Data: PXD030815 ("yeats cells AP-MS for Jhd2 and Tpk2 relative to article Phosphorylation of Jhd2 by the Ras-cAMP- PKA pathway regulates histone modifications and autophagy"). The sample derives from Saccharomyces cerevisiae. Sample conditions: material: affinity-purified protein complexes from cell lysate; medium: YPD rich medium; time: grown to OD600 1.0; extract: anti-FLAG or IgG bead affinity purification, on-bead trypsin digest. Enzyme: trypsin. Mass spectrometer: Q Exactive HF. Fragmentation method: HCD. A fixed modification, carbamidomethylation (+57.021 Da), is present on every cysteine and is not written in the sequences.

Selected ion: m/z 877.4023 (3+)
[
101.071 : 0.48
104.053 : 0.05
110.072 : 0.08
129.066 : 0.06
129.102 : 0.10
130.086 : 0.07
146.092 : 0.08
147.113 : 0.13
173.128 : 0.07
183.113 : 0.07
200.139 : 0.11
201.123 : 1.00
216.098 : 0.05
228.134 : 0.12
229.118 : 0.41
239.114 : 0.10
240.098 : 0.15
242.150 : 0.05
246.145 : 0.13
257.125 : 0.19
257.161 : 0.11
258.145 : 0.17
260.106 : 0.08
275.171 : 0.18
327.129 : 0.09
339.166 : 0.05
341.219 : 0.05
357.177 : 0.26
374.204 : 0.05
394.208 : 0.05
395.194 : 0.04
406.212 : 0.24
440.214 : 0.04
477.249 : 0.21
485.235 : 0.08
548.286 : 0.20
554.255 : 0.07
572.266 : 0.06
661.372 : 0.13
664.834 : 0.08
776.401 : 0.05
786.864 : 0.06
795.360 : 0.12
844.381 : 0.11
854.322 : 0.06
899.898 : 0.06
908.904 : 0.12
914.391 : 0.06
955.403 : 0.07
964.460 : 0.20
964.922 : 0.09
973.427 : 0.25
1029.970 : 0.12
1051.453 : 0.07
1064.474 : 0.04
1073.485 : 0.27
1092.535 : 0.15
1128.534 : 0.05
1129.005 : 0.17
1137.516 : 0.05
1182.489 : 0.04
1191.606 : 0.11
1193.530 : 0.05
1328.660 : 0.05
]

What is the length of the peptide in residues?
Number of residues: 23.

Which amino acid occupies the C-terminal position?
Lysine, symbol K.

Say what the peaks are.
{"147.113": "y1", "275.171": "y2", "406.212": "y3", "477.249": "y4", "548.286": "y5", "661.372": "y6", "776.401": "y7", "1092.535": "y10", "1191.606": "y11", "1328.660": "y12", "664.834": "y12²⁺", "786.864": "y14²⁺", "844.381": "y15²⁺", "908.904": "y16²⁺", "973.427": "y17²⁺", "1029.970": "y18²⁺", "1073.485": "y19²⁺", "1137.516": "y20²⁺", "229.118": "b2", "357.177": "b3", "485.235": "b4", "572.266": "b5", "129.102": "y1-H2O", "130.086": "y1-NH3", "257.161": "y2-H2O", "258.145": "y2-NH3", "899.898": "y16-H2O²⁺", "1064.474": "y19-H2O²⁺", "1129.005": "y20-NH3²⁺", "339.166": "b3-H2O", "554.255": "b5-H2O", "201.123": "a2", "200.139": "int VQ-CO", "216.098": "int QS", "228.134": "int VQ", "242.150": "int LQ", "257.125": "int QQ", "260.106": "int MQ", "101.071": "imm. Q", "104.053": "imm. M", "110.072": "imm. H"}

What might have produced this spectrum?
DLQQSIEEDEDHVQSTDIAAMQK - 0.99

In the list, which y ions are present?
y1, y2, y3, y4, y5, y6, y7, y10, y11, y12, y14, y15, y16, y17, y18, y19 and y20.